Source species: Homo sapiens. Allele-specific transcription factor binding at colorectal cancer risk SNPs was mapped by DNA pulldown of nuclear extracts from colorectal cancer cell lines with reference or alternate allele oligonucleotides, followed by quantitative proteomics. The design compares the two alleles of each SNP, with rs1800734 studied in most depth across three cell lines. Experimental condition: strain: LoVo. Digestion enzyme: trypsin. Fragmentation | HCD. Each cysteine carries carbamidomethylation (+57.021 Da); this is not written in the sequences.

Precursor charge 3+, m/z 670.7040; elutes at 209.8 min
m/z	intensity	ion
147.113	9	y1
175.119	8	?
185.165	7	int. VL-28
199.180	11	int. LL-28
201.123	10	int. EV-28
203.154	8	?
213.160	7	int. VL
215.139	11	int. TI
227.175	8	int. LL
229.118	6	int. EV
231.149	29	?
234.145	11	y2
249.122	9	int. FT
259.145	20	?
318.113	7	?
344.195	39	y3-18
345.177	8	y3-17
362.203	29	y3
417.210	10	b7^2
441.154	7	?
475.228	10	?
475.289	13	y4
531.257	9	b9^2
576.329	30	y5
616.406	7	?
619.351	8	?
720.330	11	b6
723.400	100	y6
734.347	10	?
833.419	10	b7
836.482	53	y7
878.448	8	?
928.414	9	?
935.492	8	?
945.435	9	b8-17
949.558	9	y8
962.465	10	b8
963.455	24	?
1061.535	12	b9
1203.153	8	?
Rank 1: (+43.01)-FTEKGNLEVLLFTIQSK, probability 99%
Modified residues: carbamylation on the N-terminus | Share of listed intensity explained: 72% | Bonds covered: 11 of 16 | Neutral mass: 2009.090 Da | Order taken from the database: F1-N6